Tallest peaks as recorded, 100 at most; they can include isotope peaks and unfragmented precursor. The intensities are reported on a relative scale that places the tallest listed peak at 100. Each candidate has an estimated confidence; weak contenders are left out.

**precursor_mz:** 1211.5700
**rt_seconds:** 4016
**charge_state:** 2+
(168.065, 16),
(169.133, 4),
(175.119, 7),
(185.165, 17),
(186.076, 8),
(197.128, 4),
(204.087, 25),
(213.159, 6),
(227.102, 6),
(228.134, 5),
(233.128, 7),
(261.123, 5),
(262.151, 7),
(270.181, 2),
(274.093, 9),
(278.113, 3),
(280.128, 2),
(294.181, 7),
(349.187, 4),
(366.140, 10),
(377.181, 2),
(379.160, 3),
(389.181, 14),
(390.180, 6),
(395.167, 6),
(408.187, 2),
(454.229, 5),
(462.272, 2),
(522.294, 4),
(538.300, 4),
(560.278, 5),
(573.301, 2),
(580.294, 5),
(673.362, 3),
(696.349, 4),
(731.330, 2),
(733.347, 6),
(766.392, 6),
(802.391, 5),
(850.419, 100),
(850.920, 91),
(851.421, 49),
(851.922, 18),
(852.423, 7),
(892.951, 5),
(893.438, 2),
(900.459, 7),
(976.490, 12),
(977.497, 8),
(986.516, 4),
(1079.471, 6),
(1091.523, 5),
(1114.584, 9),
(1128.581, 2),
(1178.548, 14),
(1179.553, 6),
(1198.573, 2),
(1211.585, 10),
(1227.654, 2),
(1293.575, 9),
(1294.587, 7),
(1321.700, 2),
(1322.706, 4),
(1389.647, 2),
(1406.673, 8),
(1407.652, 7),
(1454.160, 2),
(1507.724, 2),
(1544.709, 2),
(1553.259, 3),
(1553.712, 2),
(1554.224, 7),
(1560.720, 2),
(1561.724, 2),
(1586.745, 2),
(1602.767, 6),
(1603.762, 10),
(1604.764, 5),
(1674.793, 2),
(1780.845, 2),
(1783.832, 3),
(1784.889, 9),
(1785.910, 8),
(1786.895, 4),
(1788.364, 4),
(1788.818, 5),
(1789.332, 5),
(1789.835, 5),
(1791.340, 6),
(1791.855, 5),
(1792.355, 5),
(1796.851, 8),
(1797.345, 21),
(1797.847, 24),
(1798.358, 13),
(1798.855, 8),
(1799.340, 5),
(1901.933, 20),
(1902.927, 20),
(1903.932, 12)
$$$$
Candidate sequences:
#1 N(+0.98)NYKTTPPVLDSDGSFFLYSR [low, 60%]
#2 NN(+0.98)YKTTPPVLDSDGSFFLYSR [very low, 25%]
Positional isomers that this scan does not fully resolve.
From protein: Immunoglobulin heavy constant gamma 4 (IGHG4, P01861)
Location: 269-289
Taxon: Homo sapiens
Neutral mass: 2421.125 Da
Assigned peaks (top candidate): 850.419 -> y15++, 850.920 -> y15++ iso1, 851.421 -> y15++ iso2, 1902.927 -> y17 iso1, 1901.933 -> y17, 851.922 -> y15++ iso3, 1178.548 -> y10, 976.490 -> y8, 1903.932 -> y17 iso2, 1211.585 -> parent++, 1603.762 -> y14 iso1, 1293.575 -> y11, 977.497 -> y8 iso1, 1406.673 -> y12, 294.181 -> internal PPV, 175.119 -> y1, 262.151 -> y2, 1294.587 -> y11 iso1, 1179.553 -> y10 iso1, 1602.767 -> y14, 1091.523 -> y9, 1604.764 -> y14 iso2, 522.294 -> internal PPVLD, 538.300 -> y4, 1783.832 -> y16-NH3, 408.187 -> y3-NH3, 1389.647 -> y12-NH3

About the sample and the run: Sampled organism(s): Homo sapiens. Recorded for this sample: material: serum antibodies; extract: desmoglein affinity-purified (bound) fraction; method: LC-MS/MS, Q Exactive Plus. The data were collected using HCD fragmentation.